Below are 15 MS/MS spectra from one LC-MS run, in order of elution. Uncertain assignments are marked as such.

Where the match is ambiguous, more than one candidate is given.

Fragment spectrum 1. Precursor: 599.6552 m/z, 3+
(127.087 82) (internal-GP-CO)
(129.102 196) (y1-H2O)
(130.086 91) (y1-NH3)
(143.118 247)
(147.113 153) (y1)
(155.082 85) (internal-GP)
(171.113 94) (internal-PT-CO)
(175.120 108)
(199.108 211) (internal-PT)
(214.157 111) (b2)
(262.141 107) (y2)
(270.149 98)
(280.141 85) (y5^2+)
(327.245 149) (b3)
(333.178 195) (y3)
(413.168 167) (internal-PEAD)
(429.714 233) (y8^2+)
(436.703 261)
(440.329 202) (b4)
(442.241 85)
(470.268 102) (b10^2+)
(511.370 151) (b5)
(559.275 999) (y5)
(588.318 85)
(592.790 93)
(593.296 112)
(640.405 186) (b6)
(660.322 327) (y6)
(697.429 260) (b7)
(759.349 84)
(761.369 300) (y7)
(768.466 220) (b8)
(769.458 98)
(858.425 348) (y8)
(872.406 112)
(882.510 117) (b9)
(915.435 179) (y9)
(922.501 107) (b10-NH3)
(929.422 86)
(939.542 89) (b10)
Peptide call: AK[+14.0157]IIAEGANGPTTPEADK
Posterior probability: 0.90
PTMs: methylation on K2 | Calculated mass: 1795.9316 Da | Order taken from the database: A1-K2, P14-E15

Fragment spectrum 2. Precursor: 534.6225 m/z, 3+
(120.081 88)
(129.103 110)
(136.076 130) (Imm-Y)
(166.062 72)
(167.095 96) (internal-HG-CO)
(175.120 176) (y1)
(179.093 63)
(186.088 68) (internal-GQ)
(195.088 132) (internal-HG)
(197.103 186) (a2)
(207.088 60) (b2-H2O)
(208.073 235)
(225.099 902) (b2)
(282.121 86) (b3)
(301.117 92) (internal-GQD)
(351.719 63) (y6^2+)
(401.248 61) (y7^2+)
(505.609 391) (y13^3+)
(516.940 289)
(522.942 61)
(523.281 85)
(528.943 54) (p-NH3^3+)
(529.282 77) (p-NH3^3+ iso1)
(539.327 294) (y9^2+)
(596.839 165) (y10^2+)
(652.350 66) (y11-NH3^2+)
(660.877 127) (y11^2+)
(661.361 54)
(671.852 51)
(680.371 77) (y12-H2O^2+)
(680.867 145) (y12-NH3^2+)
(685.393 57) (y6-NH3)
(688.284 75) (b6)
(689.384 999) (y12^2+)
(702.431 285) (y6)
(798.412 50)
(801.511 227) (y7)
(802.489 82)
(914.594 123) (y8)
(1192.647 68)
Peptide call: SHGQDYLVGNK[+28.0313]LSR
Posterior probability: 0.85
PTMs: dimethylation on K11 | Calculated mass: 1600.8322 Da | Order taken from the database: G9-S13

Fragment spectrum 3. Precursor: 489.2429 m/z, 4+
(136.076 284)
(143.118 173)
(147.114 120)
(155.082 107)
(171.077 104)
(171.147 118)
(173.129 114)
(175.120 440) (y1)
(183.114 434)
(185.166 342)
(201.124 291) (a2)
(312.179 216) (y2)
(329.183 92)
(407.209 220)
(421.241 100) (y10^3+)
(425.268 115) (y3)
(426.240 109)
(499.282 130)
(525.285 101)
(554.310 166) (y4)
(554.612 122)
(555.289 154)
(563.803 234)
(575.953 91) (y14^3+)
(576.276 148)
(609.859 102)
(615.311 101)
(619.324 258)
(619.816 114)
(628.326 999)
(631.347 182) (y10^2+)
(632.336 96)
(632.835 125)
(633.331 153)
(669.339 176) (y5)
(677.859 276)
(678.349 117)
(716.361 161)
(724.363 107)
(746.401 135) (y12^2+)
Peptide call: EVSM[+15.9949]DDHK[+14.0157]LSLDELHR
Posterior probability: 0.20
Could also be: EVSM[+15.9949]DD[+14.0157]HKLSLDELHR [0.05]; EVSM[+15.9949]D[+14.0157]DHKLSLDELHR [0.05]
The peaks do not settle the modification site.

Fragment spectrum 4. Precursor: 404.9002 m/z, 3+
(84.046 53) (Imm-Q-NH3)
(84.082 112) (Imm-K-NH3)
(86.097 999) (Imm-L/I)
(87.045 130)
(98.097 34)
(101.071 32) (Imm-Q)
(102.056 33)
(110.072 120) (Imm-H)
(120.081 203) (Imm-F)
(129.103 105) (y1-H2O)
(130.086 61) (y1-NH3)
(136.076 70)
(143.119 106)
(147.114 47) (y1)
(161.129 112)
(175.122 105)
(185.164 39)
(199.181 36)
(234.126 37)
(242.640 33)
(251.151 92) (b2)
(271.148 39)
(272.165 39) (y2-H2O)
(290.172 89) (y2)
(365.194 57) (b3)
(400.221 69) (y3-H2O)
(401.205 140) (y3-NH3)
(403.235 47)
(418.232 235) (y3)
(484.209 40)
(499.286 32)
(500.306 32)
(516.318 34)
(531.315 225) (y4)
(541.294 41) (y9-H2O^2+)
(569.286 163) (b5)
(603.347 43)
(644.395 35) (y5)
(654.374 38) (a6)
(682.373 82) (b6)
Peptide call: IHNFGLIQE[+14.0157]K
Posterior probability: 0.85
PTMs: methylation on E9 | Calculated mass: 1211.6663 Da | Protein: Very long-chain specific acyl-CoA dehydrogenase, mitochondrial (ACADVL, P49748) | Order taken from the database: I1-H2, F4-G5

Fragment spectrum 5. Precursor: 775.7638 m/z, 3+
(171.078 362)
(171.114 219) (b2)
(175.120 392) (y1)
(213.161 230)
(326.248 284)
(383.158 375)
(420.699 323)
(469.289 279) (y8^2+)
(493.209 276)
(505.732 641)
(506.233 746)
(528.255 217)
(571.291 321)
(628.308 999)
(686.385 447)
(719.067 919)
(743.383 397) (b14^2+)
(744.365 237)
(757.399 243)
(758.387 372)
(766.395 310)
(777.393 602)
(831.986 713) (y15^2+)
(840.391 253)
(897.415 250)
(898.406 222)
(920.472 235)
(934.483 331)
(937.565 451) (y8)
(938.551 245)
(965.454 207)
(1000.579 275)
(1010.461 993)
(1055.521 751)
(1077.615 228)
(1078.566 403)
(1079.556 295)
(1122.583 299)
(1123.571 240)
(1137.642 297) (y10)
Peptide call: VAPEEHPTLLTEAPLNPK[+28.0313]ANR
Posterior probability: 0.35

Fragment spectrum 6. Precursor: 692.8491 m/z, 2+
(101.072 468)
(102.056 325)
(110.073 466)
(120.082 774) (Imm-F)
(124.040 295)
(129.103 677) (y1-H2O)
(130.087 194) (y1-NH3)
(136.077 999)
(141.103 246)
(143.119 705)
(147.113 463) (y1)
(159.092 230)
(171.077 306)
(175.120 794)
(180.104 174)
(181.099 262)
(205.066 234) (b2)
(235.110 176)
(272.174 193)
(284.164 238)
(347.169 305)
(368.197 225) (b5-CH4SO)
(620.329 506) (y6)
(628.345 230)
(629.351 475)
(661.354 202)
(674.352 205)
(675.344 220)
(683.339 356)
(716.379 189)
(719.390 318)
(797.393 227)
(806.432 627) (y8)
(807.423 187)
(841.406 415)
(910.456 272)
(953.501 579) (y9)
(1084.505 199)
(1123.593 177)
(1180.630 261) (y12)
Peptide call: GM[+15.9949]GGLFSVGE[+14.0157]TTAK
Posterior probability: 0.85
PTMs: oxidation on M2 and methylation on E10 | Calculated mass: 1383.6704 Da | Protein: Mitochondrial inner membrane m-AAA protease component AFG3L2 (AFG3L2, Q9Y4W6) | Order taken from the database: G1-M2, G3-L5, S7-V8, G9-A13

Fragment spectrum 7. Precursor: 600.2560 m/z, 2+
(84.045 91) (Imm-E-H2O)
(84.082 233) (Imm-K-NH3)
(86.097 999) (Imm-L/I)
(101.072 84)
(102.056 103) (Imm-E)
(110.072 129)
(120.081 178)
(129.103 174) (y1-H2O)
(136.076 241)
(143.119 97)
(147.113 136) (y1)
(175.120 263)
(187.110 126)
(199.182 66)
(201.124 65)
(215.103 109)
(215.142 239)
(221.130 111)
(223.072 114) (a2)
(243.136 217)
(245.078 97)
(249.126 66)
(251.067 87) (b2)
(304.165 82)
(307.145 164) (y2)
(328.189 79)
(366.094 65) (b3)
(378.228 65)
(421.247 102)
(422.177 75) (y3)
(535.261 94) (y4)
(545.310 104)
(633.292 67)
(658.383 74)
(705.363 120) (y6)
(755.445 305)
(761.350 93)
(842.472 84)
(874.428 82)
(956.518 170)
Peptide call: C[+47.9847]VDEGLLDC[+57.0215]K
Posterior probability: 0.85
PTMs: trioxidation on C1 and carbamidomethylation on C9 | Calculated mass: 1198.4846 Da | Protein: Guanidino acid hydrolase, mitochondrial (AGMAT, Q9BSE5) | Order taken from the database: C1-V2, G5-L6

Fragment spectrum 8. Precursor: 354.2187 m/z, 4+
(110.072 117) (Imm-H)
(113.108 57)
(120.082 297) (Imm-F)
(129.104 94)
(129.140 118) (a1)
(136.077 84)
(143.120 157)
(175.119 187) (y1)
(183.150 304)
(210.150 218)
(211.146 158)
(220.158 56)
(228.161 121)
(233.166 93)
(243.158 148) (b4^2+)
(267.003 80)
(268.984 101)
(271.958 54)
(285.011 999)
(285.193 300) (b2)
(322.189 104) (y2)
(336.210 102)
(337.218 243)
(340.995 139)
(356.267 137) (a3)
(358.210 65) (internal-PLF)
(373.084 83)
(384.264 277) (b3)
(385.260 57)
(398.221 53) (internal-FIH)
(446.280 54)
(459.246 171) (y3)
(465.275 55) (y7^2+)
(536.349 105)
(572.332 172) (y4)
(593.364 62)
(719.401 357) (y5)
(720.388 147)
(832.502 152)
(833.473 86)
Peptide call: K[+28.0313]QVTPLFIHFR
Posterior probability: 0.65
Could also be: [+28.0313]-KQVTPLFIHFR [0.15]
The peaks do not settle the modification site.

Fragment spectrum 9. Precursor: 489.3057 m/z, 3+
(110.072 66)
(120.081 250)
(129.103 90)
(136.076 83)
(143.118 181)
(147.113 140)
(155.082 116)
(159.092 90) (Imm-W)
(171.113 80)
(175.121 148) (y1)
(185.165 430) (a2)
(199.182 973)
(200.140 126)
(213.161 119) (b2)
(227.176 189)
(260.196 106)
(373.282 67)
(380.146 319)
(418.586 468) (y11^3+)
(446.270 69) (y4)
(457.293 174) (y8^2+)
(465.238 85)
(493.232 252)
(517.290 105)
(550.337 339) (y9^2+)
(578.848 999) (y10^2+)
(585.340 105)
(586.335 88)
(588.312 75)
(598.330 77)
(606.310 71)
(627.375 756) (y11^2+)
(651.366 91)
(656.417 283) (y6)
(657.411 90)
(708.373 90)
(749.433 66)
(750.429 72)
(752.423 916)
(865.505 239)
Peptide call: LVPGWTK[+28.0313]PITIGR
Posterior probability: 0.85
PTMs: dimethylation on K7 | Calculated mass: 1464.8817 Da | Protein: Isocitrate dehydrogenase [NADP], mitochondrial (IDH2, P48735) | Order taken from the database: L1-V2, T6-K7, P8-I9, T10-G12

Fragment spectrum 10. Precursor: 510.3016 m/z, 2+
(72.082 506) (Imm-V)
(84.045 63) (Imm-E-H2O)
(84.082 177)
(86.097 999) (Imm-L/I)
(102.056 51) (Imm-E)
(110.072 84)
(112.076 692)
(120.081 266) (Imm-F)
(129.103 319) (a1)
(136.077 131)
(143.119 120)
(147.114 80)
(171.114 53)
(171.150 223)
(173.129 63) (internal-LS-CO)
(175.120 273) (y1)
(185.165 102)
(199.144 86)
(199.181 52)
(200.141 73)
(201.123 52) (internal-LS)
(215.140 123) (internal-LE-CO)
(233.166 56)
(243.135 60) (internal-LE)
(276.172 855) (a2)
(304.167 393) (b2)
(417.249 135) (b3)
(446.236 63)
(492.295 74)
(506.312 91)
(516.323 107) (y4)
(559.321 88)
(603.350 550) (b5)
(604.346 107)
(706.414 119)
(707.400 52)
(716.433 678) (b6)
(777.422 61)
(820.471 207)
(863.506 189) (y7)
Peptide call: K[+27.9949]FLSVLER
Posterior probability: 0.70
Could also be: [+27.9949]-KFLSVLER [0.20]
The peaks do not settle the modification site.
Protein: Epoxide hydrolase 1 (EPHX1, P07099)

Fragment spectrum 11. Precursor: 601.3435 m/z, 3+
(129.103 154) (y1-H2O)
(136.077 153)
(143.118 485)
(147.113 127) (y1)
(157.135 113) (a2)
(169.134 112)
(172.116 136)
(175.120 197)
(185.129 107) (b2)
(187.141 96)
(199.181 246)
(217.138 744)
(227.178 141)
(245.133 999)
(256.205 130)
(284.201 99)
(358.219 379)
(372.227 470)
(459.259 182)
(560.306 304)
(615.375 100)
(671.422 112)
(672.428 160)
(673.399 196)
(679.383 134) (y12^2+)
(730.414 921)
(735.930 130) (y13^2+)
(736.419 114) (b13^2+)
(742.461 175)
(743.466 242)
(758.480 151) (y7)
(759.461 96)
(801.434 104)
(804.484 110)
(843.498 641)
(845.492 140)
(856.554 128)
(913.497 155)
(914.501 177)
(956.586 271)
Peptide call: LAM[+15.9949]LEEDLLALK[+28.0313]SPSK
Posterior probability: 0.35

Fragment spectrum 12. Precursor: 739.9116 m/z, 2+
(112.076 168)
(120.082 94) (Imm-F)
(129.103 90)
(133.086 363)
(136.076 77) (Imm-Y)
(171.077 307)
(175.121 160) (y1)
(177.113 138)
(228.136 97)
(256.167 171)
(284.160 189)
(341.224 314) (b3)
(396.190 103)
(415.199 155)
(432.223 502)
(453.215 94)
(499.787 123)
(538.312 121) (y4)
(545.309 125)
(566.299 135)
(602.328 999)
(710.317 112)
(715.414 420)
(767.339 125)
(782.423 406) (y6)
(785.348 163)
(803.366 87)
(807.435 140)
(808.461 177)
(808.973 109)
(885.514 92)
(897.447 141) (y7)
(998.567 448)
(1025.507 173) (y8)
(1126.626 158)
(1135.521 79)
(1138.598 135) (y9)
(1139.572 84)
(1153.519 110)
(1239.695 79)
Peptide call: LAK[+27.9949]LQDPFSLYR
Posterior probability: 0.35
Could also be: [+27.9949]-LAKLQDPFSLYR [0.05]
The peaks do not settle the modification site.

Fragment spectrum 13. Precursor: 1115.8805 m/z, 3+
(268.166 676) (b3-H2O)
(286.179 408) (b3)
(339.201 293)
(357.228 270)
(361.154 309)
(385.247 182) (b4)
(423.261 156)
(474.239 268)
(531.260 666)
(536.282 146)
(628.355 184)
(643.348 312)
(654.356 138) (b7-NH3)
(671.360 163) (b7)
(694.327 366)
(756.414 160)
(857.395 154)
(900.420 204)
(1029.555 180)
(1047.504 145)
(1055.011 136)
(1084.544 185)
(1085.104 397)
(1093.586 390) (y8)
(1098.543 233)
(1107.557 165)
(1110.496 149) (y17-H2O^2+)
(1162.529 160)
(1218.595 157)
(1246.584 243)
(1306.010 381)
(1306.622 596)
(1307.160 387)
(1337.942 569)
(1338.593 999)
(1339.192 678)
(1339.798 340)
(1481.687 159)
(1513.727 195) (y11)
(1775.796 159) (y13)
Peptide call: VSVVANTPSGPVEAFDFDEYQPEM[+15.9949]LEK[+28.0313]FR
Posterior probability: 0.30

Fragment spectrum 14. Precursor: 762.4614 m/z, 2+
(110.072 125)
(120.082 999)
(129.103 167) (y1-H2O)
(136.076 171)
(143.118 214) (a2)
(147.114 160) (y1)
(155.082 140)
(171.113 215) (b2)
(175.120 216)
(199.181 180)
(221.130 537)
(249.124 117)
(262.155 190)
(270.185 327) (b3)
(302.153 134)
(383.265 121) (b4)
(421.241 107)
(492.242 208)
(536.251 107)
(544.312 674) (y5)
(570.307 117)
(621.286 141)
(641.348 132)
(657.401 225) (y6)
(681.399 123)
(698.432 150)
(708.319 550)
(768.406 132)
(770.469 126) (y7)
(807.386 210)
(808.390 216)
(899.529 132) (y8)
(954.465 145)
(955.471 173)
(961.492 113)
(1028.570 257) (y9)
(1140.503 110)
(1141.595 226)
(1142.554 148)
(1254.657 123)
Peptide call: GIVLLEELLPK[+27.9949]GSK
Posterior probability: 0.85
PTMs: formylation on K11 | Calculated mass: 1522.8970 Da | Protein: Mitochondrial fission 1 protein (FIS1, Q9Y3D6) | Order taken from the database: G1-I2, P10-S13

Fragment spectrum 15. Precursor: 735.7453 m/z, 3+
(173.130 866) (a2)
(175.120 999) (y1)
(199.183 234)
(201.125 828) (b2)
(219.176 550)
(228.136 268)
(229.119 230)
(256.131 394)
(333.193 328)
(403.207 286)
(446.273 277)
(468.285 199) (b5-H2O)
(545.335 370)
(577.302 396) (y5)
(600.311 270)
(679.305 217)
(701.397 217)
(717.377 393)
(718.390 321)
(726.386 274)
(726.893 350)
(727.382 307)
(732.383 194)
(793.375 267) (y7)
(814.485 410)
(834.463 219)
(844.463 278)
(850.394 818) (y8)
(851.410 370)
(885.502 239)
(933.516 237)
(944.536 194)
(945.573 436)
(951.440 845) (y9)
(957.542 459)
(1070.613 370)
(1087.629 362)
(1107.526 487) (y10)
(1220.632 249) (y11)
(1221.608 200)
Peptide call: SIATLAITTLLK[+27.9949]TGSESSIDR
Posterior probability: 0.40

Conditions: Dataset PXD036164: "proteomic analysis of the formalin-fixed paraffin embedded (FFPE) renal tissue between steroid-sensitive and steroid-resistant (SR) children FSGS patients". The sample originates from Homo sapiens. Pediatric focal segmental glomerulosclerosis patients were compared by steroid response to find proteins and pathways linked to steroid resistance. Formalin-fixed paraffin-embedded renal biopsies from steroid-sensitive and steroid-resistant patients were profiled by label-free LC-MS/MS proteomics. Recorded for this sample: material: kidney biopsy, formalin-fixed paraffin-embedded; clinical group: focal segmental glomerulosclerosis (children). Cleavage enzyme: trypsin. Instrument = Q Exactive HF; fragmentation = HCD.